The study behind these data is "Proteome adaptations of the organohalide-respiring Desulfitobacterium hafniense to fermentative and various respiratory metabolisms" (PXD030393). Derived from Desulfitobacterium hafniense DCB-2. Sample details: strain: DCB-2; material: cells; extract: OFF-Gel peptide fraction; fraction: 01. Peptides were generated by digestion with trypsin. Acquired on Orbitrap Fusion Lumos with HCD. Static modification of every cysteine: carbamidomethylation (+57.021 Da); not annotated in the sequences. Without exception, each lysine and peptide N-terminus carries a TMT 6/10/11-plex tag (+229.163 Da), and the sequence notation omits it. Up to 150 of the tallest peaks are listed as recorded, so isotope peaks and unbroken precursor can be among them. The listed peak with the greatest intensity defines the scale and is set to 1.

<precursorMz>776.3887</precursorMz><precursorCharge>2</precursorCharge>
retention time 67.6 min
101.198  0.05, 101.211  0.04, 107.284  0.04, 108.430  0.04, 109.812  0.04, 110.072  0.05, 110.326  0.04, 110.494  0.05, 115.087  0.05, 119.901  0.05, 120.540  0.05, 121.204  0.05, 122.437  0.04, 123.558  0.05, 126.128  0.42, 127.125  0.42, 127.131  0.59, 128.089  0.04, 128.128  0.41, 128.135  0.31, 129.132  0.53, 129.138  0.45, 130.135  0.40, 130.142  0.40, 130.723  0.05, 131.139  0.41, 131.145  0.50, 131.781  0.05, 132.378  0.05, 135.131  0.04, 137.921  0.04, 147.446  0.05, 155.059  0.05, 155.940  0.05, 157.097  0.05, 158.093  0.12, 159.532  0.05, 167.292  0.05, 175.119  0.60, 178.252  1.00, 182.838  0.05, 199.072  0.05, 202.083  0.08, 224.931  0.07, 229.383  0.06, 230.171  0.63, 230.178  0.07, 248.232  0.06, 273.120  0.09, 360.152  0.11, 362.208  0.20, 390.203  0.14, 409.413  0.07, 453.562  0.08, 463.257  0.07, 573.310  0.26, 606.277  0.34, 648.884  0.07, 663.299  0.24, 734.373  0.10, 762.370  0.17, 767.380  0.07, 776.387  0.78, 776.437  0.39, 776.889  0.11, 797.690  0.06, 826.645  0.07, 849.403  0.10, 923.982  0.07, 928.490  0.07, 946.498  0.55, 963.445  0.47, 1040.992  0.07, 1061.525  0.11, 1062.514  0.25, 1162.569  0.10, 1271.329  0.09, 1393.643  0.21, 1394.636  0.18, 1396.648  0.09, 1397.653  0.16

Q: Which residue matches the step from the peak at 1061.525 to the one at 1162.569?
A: That is a gap of 101.044, so it matches threonine (T) (residue mass 101.048).

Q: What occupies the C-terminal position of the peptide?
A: R (arginine).

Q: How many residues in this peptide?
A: 12 residues long.

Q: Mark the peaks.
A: 175.12 = y1 | 946.50 = y9 | 1061.53 = y10 | 1162.57 = y11 | 390.20 = b1 | 606.28 = b3 | 663.30 = b4 | 762.37 = b5 | 849.40 = b6 | 963.45 = b7 | 1062.51 = b8 | 158.09 = y1-NH3 | 273.12 = y2-NH3 | 360.15 = y3-NH3 | 928.49 = y9-H2O | 362.21 = a1 | 463.26 = a2 | 734.37 = a5 | 767.38 = parent-H2O^2 | 776.39 = parent^2 | 157.10 = int. GV | 202.08 = int. SN | 230.17 = tag ion | 126.13 = reporter ion | 127.13 = reporter ion | 127.13 = reporter ion | 128.13 = reporter ion | 128.14 = reporter ion | 129.13 = reporter ion | 129.14 = reporter ion | 130.14 = reporter ion | 130.14 = reporter ion | 131.14 = reporter ion | 131.15 = reporter ion | 776.89 = parent^2 M+1

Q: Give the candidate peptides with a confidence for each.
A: CTDGVSNVISDR
Assignment confidence: 99%

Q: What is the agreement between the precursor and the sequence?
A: The error is +4.3 ppm, given a calculated m/z of 776.3854.

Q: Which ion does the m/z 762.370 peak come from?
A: At m/z 762.370: b5, corresponding to the first 5 residues (CTDGV), charge 1+.

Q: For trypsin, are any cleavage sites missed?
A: None present.

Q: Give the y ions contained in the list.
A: y1, y9, y10 and y11.